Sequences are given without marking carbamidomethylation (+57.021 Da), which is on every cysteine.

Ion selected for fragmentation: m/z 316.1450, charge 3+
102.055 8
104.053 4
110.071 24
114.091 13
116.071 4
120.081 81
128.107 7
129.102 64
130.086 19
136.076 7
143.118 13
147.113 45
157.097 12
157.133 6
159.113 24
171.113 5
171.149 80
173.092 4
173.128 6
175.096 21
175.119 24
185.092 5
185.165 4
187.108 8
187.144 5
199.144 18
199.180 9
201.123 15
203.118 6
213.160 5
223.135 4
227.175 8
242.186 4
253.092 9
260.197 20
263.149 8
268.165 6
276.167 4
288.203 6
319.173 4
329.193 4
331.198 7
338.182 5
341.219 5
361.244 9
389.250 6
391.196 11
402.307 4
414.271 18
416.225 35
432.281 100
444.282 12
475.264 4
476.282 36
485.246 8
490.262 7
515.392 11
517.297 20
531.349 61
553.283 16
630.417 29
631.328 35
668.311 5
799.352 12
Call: FMDHPSGR
P(correct): 99%
Next best: none found
Modifications: none; Elemental formula: C40H59N13O12S; Calculated mass: 945.4127 Da; Share of listed intensity explained: 19%; Bonds covered: 6 of 7; Precursor neutral mass: 945.413 Da
Explained peaks: 104.053 immonium M, 110.071 immonium H, 120.081 immonium F, 175.119 y1, 319.173 y3, 416.225 y4, 553.283 y5, 668.311 y6, 799.352 y7

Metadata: Biological source: Nicotiana benthamiana. Sample details: material: leaf nuclear fractions and isolated Cajal bodies; extract: fluorescence-activated sorted nuclei and particles, crosslink reversed; method: label-free, Orbitrap Exploris 480, top20 HCD; pooled peak list. Proteins were digested with trypsin. Peaks come from MaxQuant's processed lists, in which most multiply charged fragments are given as 1+.